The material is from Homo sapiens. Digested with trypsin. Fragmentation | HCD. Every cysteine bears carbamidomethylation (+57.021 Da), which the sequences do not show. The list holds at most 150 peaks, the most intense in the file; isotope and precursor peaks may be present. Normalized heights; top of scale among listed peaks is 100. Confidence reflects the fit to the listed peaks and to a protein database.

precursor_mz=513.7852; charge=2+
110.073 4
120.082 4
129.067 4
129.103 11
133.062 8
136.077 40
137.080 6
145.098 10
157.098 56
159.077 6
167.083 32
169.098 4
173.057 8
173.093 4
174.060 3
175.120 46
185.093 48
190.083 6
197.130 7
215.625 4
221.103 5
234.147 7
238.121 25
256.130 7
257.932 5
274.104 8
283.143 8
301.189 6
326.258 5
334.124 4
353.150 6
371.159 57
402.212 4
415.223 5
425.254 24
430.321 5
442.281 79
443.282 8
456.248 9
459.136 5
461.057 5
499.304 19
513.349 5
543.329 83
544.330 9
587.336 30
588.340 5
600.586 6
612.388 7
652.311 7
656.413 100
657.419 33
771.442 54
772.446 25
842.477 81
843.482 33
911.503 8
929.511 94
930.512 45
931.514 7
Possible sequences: {"PSAN(+0.98)ITPAVR": "99%"}
Mass error: +5.1 ppm | Share of listed intensity explained: 78% | Bond coverage: 7 of 9 | From protein: Adhesion G protein-coupled receptor E1 (ADGRE1, Q14246) | Location: 420-429 | Precursor neutral mass: 1025.556 Da | Order not shown by the fragments: P7-V9
Annotated peaks: 175.120 -> y1, 442.281 -> y4, 543.329 -> y5, 656.413 -> y6, 771.442 -> y7, 842.477 -> y8, 929.511 -> y9, 185.093 -> b2, 256.130 -> b3, 371.159 -> b4, 425.254 -> y4-NH3, 911.503 -> y9-H2O, 167.083 -> b2-H2O, 238.121 -> b3-H2O, 353.150 -> b4-H2O, 157.098 -> a2, 159.077 -> internal SA, 169.098 -> internal PA, 274.104 -> internal SAN(+0.98), 443.282 -> y4 isotope, 544.330 -> y5 isotope, 657.419 -> y6 isotope, 772.446 -> y7 isotope, 843.482 -> y8 isotope, 930.512 -> y9 isotope, 931.514 -> y9 2nd isotope